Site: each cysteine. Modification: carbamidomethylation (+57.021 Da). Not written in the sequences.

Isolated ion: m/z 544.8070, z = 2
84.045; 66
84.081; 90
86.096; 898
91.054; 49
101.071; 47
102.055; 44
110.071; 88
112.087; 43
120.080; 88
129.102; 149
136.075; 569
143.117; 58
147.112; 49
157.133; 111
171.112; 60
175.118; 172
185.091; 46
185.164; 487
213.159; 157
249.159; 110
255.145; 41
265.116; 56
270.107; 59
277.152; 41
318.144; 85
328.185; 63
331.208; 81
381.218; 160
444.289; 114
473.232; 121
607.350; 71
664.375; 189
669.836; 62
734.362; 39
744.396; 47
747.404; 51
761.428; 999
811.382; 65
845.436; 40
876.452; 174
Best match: LVDPGYIGVR [almost certain]
Modifications: none; Calculated monoisotopic mass: 1087.6026 Da; Share of listed intensity explained: 78%; Bonds covered: 7 of 9
What each peak is: 86.096: L/I immonium | 112.087: R-NH3 immonium | 136.075: Y immonium | 143.117: internal-IG-CO | 171.112: internal-IG | 175.118: y1 | 185.164: a2 | 213.159: b2 | 249.159: internal-YI-CO | 270.107: internal-DPG | 277.152: internal-YI | 318.144: internal-PGY | 328.185: b3 | 331.208: y3 | 381.218: y7^2+ | 444.289: y4 | 607.350: y5 | 664.375: y6 | 744.396: y7-NH3 | 761.428: y7 | 876.452: y8

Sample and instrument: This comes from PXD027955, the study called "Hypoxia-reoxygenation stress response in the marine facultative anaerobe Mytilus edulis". The sample comes from Mytilus edulis. Sample conditions: material: digestive gland mitochondria; extract: phosphoprotein enrichment; treatment: hypoxia-reoxygenation (10 min anoxia, 15 min reoxygenation). Enzymatic digestion was performed using trypsin. Mass spectrometer used: Q Exactive.